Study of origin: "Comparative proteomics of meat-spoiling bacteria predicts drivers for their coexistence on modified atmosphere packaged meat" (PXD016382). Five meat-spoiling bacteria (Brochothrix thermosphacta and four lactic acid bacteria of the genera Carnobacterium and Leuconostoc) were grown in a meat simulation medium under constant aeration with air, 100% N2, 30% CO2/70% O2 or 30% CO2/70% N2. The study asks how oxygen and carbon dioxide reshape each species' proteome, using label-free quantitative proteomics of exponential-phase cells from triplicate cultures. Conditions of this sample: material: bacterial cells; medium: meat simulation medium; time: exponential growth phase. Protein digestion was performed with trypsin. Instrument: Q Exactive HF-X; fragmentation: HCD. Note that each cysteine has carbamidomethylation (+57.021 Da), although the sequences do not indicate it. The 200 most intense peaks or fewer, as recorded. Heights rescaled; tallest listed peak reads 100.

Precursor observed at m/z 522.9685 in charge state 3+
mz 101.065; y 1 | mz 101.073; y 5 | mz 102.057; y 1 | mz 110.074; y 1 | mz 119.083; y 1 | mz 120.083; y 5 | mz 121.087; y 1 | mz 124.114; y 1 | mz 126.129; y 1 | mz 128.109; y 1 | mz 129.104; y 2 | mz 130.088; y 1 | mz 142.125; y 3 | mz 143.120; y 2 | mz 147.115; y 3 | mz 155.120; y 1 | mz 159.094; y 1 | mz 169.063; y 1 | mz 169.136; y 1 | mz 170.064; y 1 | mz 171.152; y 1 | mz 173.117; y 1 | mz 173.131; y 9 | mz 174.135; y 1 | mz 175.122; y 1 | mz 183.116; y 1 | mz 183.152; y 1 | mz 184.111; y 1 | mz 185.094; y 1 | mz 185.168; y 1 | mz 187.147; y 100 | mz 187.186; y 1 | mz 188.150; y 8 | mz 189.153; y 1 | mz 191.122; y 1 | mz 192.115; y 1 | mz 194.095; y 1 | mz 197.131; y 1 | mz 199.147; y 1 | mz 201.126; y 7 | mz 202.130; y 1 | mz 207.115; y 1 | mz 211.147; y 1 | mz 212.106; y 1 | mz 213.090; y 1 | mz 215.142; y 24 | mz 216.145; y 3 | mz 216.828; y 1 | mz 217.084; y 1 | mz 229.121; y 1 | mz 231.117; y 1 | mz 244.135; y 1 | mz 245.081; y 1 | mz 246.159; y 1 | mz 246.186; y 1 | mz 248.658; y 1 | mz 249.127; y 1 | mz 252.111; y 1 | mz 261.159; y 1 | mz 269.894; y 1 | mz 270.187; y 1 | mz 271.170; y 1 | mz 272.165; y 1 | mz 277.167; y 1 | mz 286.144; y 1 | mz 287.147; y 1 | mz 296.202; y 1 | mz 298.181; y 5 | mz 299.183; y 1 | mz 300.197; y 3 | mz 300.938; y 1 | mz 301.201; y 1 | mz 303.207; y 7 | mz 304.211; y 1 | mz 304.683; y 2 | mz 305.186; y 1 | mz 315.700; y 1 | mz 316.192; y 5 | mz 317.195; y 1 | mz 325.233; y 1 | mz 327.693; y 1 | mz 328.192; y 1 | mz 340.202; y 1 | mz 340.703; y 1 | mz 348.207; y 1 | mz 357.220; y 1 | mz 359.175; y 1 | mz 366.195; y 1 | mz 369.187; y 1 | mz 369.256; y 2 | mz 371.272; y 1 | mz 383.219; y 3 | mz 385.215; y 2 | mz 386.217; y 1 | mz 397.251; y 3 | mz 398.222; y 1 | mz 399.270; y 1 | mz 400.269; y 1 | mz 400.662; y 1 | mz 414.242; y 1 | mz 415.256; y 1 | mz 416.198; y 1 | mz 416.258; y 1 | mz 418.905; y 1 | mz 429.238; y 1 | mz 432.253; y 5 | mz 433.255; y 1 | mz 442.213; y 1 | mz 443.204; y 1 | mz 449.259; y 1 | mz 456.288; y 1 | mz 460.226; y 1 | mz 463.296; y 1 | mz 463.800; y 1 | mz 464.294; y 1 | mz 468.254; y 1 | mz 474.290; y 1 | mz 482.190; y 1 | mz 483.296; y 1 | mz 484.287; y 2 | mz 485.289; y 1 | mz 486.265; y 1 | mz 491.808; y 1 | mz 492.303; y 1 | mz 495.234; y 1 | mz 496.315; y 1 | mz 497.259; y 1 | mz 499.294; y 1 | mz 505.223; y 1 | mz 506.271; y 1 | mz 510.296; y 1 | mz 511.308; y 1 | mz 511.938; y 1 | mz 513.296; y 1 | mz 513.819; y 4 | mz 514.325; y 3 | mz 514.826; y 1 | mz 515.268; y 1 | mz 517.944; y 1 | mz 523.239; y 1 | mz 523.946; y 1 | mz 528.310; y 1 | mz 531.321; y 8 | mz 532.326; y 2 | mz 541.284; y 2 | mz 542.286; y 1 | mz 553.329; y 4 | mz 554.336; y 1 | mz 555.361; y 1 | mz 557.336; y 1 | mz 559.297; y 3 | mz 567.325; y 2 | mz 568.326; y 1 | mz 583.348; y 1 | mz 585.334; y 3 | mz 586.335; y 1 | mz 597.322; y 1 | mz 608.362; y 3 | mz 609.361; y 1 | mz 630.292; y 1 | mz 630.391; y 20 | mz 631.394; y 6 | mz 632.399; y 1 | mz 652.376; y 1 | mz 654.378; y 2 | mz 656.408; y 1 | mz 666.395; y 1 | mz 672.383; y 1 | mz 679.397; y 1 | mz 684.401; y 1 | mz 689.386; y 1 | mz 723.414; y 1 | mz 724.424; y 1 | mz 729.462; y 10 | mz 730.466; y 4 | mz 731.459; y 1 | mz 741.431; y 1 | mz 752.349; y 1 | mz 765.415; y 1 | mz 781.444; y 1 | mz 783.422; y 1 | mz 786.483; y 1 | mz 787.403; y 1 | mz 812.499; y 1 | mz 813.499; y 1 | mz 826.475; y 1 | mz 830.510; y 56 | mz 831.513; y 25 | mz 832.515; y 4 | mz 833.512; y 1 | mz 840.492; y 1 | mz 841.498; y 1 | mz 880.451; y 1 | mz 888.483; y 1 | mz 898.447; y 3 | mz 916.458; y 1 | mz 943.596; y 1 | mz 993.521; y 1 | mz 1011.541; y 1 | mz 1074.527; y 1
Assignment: EIDKLAAFAPLHNK
How sure: 60%
Measured neutral mass: 1565.884 Da
Fragment annotation: 147.115 -> y1 +K, 261.159 -> y2 +N, 398.222 -> y3 +H, 511.308 -> y4 +L, 608.362 -> y5 +P, 304.683 -> y5++, 679.397 -> y6 +A, 340.202 -> y6++, 449.259 -> y8++ +AF, 486.265 -> b4, 888.483 -> b8, 585.334 -> b11++ +APL, 130.088 -> y1-NH3, 880.451 -> y8-NH3, 468.254 -> b4-H2O, 652.376 -> b6-H2O, 723.414 -> b7-H2O, 102.057 -> a1, 215.142 -> a2, 110.074 -> immonium H, 120.083 -> immonium F, 121.087 -> immonium F isotope, 216.145 -> a2 isotope, 305.186 -> y5++ isotope, 609.361 -> y5 isotope, 724.424 -> b7-H2O isotope